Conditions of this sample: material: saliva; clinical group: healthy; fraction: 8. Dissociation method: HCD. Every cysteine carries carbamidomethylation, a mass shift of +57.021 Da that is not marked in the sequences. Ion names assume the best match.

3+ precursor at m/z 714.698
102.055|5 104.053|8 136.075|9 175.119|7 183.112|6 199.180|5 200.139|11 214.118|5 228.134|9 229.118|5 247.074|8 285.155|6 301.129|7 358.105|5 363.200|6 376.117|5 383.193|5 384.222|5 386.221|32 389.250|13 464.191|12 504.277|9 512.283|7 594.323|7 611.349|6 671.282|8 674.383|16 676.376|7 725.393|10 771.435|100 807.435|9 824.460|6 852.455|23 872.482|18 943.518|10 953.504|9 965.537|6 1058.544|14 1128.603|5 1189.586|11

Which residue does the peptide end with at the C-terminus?
Arginine, i.e. R.

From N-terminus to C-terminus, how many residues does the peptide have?
20 residues.

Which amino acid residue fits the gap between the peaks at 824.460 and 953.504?
The gap equals 129.044 and corresponds to glutamate (E), which has a residue mass of 129.043.

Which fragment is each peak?
y1 175.119, y3 389.250, y4 504.277, y6 674.383, y7 771.435, y7^2 386.221, y8 872.482, y9 943.518, y10 1058.544, y11 1189.586, b2 228.134, b4 384.222, b5 512.283, b6 611.349, b7 725.393, b8 824.460, b9 953.504, b6-17 594.323, b8-17 807.435, a2 200.139, internal VN 214.118, internal VE 229.118, internal MD 247.074, internal VGQ 285.155, internal EMD-18 358.105, internal EMD 376.117, internal PGID 383.193, immonium E 102.055, immonium M 104.053

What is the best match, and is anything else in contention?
{"QVVGQVNVEMDATPGIDLTR": "99%"}

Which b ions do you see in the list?
b2, b4, b5, b6, b7, b8 and b9.

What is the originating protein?
Keratin, type I cytoskeletal 13 (KRT13, P13646), residues 253 to 272.

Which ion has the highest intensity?
m/z 771.435, ion y7, the last 7 residues (PGIDLTR), charge 1+.

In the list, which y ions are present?
y1, y3, y4, y6, y7, y8, y9, y10 and y11.